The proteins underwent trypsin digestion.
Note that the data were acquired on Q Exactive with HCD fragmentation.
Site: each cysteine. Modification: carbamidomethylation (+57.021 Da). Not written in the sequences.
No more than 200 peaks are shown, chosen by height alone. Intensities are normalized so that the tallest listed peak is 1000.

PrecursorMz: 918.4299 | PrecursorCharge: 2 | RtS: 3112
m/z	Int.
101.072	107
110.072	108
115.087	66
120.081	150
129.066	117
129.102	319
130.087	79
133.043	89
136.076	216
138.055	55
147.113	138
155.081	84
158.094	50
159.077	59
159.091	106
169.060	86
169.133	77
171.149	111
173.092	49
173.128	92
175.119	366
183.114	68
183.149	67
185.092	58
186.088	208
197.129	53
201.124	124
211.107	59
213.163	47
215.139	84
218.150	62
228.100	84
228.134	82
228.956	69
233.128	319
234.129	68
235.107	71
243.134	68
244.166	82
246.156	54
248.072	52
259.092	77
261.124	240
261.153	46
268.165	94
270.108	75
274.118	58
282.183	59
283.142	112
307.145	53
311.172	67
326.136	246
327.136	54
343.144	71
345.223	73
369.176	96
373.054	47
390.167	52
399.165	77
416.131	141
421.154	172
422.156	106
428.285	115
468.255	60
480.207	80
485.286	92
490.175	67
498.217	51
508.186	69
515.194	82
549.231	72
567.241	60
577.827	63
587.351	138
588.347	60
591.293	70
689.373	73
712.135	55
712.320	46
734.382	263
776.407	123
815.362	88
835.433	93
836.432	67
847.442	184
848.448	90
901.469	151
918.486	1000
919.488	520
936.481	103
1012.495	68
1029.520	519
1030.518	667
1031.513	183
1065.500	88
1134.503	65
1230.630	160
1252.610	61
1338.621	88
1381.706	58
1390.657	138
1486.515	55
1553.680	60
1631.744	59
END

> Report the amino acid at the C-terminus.
Arginine, i.e. R.

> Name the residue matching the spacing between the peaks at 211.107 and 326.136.
The two peaks differ by 115.029; this matches aspartate (D), residue mass 115.027.

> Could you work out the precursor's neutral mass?
1834.845 Da = 2 × (m/z − 1.00728).

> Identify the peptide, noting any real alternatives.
{"[-17.0265]-QVDATSWETTPYEVAR": "secure"}

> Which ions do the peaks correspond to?
175.119,y1
246.156,y2
345.223,y3
734.382,y6
835.433,y7
936.481,y8
1065.500,y9
1338.621,y11
211.107,b2
326.136,b3
498.217,b5
158.094,y1-NH3
480.207,b5-H2O
567.241,b6-H2O
183.114,a2
101.072,imm(Q)
136.076,imm(Y)
159.091,imm(W)
327.136,b3 M+1
836.432,y7 M+1

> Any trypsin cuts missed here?
Missed cleavages: none.

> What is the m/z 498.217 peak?
At m/z 498.217: b5, corresponding to the first 5 residues (QVDAT), charge 1+.

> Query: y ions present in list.
y1, y2, y3, y6, y7, y8, y9 and y11.

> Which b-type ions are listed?
b2, b3 and b5.